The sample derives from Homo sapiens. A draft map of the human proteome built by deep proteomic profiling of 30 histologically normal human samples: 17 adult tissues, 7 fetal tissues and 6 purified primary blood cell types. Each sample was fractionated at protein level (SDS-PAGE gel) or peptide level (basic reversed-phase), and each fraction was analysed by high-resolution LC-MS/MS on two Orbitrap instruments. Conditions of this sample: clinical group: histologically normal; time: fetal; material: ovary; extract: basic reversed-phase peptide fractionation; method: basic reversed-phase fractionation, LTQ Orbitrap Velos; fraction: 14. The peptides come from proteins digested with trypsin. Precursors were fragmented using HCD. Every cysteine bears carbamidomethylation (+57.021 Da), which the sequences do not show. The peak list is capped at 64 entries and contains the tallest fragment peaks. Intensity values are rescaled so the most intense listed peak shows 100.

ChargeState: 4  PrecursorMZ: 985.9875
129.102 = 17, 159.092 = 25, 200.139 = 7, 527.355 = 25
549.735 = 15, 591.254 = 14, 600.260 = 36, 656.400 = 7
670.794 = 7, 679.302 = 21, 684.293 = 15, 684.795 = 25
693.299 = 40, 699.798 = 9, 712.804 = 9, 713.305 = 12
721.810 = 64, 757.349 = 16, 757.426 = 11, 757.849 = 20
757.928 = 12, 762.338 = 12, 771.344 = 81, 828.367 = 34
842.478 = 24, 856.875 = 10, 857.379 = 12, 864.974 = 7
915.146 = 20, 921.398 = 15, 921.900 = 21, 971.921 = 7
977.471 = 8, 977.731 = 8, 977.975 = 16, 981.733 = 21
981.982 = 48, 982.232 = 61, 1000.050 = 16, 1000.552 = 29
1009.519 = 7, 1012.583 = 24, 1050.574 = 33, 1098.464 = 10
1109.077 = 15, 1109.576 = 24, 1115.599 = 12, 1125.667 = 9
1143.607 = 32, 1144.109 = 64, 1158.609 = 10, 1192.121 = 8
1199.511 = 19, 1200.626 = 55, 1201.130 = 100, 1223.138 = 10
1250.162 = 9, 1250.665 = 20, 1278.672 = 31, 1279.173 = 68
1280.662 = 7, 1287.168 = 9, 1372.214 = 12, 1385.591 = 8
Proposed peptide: AKHTQENCETWGVNGETGTLVDMKELGIWEPLAVK
Certainty: very likely, 90%
Next best: -
Theoretical neutral mass: 3939.9135 Da
Precursor mass error: +1.9 ppm
Intensity explained: 82%
From protein: T-complex protein 1 subunit gamma (CCT3, P49368)
Location: 468-502
Neutral mass: 3939.921 Da
Residues whose order the peaks leave open: A1-K2, H3-E9, G18-D22, M23-E25, G27-I28, P31-K35
Marked peaks:
129.102 = 17 <y1-18>, 159.092 = 25 <immonium W>, 200.139 = 7 <b2>, 527.355 = 25 <y5>
549.735 = 15 <b9^2+>, 591.254 = 14 <b10-18^2+>, 600.260 = 36 <b10^2+>, 656.400 = 7 <y6>
670.794 = 7 <n/a>, 679.302 = 21 <n/a>, 684.293 = 15 <b11-18^2+>, 684.795 = 25 <n/a>
693.299 = 40 <b11^2+>, 699.798 = 9 <n/a>, 712.804 = 9 <b12-18^2+>, 713.305 = 12 <b12-18^2+ isotope>
721.810 = 64 <b12^2+>, 757.349 = 16 <n/a>, 757.426 = 11 <y13^2+>, 757.849 = 20 <n/a>
757.928 = 12 <y13^2+ isotope>, 762.338 = 12 <b13-18^2+>, 771.344 = 81 <b13^2+>, 828.367 = 34 <b14^2+>
842.478 = 24 <y7>, 856.875 = 10 <b15^2+>, 857.379 = 12 <b15^2+ isotope>, 864.974 = 7 <n/a>
915.146 = 20 <n/a>, 921.398 = 15 <b16^2+>, 921.900 = 21 <b16^2+ isotope>, 971.921 = 7 <b17^2+>
977.471 = 8 <n/a>, 977.731 = 8 <n/a>, 977.975 = 16 <n/a>, 981.733 = 21 <p-17^4+>
981.982 = 48 <p-17^4+ isotope>, 982.232 = 61 <p-17^4+ 2nd isotope>, 1000.050 = 16 <y18^2+>, 1000.552 = 29 <y18^2+ isotope>
1009.519 = 7 <n/a>, 1012.583 = 24 <y9>, 1050.574 = 33 <y19^2+>, 1098.464 = 10 <b9>
1109.077 = 15 <n/a>, 1109.576 = 24 <n/a>, 1115.599 = 12 <n/a>, 1125.667 = 9 <y10>
1143.607 = 32 <y21^2+>, 1144.109 = 64 <y21^2+ isotope>, 1158.609 = 10 <n/a>, 1192.121 = 8 <y22-17^2+>
1199.511 = 19 <b10>, 1200.626 = 55 <y22^2+>, 1201.130 = 100 <y22^2+ isotope>, 1223.138 = 10 <n/a>
1250.162 = 9 <y23^2+>, 1250.665 = 20 <y23^2+ isotope>, 1278.672 = 31 <y24^2+>, 1279.173 = 68 <y24^2+ isotope>
1280.662 = 7 <n/a>, 1287.168 = 9 <n/a>, 1372.214 = 12 <n/a>, 1385.591 = 8 <b11>